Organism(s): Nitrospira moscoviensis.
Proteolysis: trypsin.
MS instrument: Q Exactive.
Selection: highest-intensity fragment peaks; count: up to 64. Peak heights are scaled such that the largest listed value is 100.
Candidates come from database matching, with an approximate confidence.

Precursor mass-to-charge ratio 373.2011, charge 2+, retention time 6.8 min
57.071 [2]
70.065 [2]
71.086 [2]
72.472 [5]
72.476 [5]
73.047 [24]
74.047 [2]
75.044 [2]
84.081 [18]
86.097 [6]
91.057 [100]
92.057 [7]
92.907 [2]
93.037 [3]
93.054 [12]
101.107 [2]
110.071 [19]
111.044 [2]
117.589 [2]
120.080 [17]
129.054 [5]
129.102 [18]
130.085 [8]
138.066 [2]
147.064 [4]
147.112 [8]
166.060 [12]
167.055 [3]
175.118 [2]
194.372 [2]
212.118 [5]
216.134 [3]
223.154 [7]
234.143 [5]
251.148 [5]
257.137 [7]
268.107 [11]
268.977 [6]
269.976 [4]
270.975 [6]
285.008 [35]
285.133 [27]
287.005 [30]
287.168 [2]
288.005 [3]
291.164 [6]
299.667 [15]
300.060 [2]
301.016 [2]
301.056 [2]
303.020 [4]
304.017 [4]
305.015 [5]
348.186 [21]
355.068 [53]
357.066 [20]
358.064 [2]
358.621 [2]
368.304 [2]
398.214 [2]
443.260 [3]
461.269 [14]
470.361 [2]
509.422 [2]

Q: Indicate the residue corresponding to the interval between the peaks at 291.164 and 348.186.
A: The gap amounts to 57.022; the matching residue is glycine (G) at residue mass 57.021.

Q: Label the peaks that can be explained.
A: 147.112 is y1 | 234.143 is y2 | 291.164 is y3 | 348.186 is y4 | 461.269 is y5 | 299.667 is y6++ | 285.133 is b2 | 398.214 is b3 | 129.102 is y1-H2O | 130.085 is y1-NH3 | 216.134 is y2-H2O | 443.260 is y5-H2O | 257.137 is a2 | 84.081 is imm K-NH3 | 86.097 is imm L/I | 101.107 is imm K | 110.071 is imm H | 120.080 is imm F

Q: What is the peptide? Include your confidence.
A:
1. FHIGGSK - very high

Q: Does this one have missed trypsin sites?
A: The peptide contains none.

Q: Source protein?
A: Transketolase (Tktl, A0A0K2GG43), residues 488 to 494.

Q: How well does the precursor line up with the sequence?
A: The theoretical value, m/z 373.2032, yields a relative error of -5.7 ppm.